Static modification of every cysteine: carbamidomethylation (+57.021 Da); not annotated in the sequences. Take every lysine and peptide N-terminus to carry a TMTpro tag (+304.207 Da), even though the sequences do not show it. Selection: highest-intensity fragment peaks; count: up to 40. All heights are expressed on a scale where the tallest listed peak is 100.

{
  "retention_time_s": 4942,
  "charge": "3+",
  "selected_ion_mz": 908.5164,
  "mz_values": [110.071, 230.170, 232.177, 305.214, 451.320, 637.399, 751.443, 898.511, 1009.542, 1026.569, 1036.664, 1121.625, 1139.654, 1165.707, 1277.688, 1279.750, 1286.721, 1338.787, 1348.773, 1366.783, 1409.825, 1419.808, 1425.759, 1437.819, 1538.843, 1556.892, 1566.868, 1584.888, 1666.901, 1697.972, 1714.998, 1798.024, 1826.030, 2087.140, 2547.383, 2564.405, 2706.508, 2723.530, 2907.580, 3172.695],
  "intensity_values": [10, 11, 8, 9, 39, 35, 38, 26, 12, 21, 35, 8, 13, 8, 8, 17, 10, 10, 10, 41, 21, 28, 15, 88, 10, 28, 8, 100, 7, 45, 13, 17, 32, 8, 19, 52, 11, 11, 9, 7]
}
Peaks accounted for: [(451.320, "y1 +K"), (637.399, "y2 +W"), (751.443, "y3 +N"), (898.511, "y4 +F"), (1026.569, "y5 +Q"), (1139.654, "y6 +L"), (1286.721, "y7 +F"), (1036.664, "b4"), (1165.707, "b5 +E"), (1279.750, "b6 +N"), (1366.783, "b7 +S"), (1437.819, "b8 +A"), (1584.888, "b9 +F"), (1697.972, "b10 +L"), (1826.030, "b11 +Q"), (2087.140, "b13 +FN"), (1009.542, "y5-17"), (1348.773, "b7-18"), (1419.808, "b8-18"), (1566.868, "b9-18"), (1338.787, "a7"), (1409.825, "a8"), (1556.892, "a9"), (1798.024, "a11"), (2723.530, "precursor"), (305.214, "intact tag")]
Top hit: AKLDENSAFLQFNWK
Posterior probability: 0.99
Formula: C108[13C]21H198N24[15N]6O33; Calculated monoisotopic mass: 2722.5264 Da; Mass error: +0.3 ppm; Intensity explained: 79%; Stretches of unproven order: A1-D4

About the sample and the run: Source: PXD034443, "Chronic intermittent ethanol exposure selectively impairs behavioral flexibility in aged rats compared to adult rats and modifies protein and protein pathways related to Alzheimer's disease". The sample material stems from Rattus norvegicus. Sample details: material: hippocampus; time: aged (70 weeks old at start); tmt mix: ethanol gavage and water gavage rats; fraction: 16. Proteolysis: trypsin. Data were collected on Q Exactive HF.